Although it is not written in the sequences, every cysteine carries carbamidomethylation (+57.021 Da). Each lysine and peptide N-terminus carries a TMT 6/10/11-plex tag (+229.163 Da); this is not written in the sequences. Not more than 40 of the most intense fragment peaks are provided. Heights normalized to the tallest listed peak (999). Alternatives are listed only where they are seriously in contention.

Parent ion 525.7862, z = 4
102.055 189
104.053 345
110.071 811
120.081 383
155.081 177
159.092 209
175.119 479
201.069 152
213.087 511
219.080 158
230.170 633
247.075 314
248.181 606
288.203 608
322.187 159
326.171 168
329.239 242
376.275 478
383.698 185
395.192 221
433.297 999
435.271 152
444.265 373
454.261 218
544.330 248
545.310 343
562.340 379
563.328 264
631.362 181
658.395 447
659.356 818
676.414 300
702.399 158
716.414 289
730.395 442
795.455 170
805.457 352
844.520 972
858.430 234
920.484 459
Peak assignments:
- y1 +K, 376.28
- y2 +G, 433.30
- y3 +E, 562.34
- y5 +GP, 716.41
- b1 +V, 329.24
- b2 +D, 444.27
- b3 +T, 545.31
- b4 +N, 659.36
- b5 +A, 730.40
- y3-H2O, 544.33
- a4, 631.36
- a5, 702.40
- int(PDL), 326.17
- Imm-E, 102.06
- cleaved tag, 230.17
Suggested sequence: VDTNAPDLSLEGPEGK
ID confidence: 0.99
Modified residues: only the fixed ones
Monoisotopic mass: 2099.1152 Da
Matched intensity: 40%
Backbone bonds with an ion: 9 of 15
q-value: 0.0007
From protein: Neuroblast differentiation-associated protein AHNAK (AHNAK, Q09666)
Location: 1034-1049
Measured neutral mass: 2099.116 Da
Stretches of unproven order: P6-E11, G12-P13

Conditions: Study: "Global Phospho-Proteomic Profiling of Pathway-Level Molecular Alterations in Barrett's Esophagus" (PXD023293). Sample organism: Homo sapiens. Recorded for this sample: material: esophageal biopsy; multiplexed: Barrett's esophagus, paired adjacent normal and non-Barrett's control biopsies. Protein digestion was performed with trypsin. Instrument for these spectra: Q Exactive HF-X. The software merged each recognised isotope cluster into one peak at charge 1.